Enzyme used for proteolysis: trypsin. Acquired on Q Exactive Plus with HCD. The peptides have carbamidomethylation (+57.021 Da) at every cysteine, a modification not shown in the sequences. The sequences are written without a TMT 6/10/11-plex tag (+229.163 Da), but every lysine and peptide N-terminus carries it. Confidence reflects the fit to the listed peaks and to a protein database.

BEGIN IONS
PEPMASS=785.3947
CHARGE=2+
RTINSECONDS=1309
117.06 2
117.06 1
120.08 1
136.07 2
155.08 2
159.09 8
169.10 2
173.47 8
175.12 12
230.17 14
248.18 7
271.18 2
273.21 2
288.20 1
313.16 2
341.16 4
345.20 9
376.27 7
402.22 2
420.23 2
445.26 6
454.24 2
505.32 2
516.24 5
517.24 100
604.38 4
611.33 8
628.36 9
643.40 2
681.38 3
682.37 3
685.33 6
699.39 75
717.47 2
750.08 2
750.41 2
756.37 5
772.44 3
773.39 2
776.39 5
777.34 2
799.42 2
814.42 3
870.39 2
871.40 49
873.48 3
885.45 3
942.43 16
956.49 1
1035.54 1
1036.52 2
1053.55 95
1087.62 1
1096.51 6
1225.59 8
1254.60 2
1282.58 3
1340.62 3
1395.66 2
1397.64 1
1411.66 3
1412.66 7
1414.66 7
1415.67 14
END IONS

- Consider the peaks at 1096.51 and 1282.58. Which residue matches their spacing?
  Taking the difference yields 186.07, in agreement with tryptophan (W), residue mass 186.08.

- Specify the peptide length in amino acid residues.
  Peptide length = 13 residues.

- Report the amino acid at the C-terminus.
  Arginine, R.

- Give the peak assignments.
  175.12 [y1 +R], 288.20 [y2 +I], 628.36 [y5 +PGW], 699.39 [y6 +A], 814.42 [y7 +D], 885.45 [y8 +A], 956.49 [y9 +A], 1053.55 [y10 +P], 1225.59 [y12 +GD], 345.20 [b1 +D], 402.22 [b2 +G], 517.24 [b3 +D], 685.33 [b5 +PA], 756.37 [b6 +A], 871.40 [b7 +D], 942.43 [b8 +A], 1096.51 [b10 +PG], 1282.58 [b11 +W], 1395.66 [b12 +I], 271.18 [y2-NH3], 611.33 [y5-NH3], 682.37 [y6-NH3], 1035.54 [y10-H2O], 1036.52 [y10-NH3], 1254.60 [a11], 776.39 [precursor-H2O 2+], 155.08 [internal-PG], 169.10 [internal-PA], 341.16 [internal-PGW], 454.24 [internal-PGWI], 159.09 [immonium W], 230.17 [whole tag]

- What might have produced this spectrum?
  DGDPAADAPGWIR (very strong)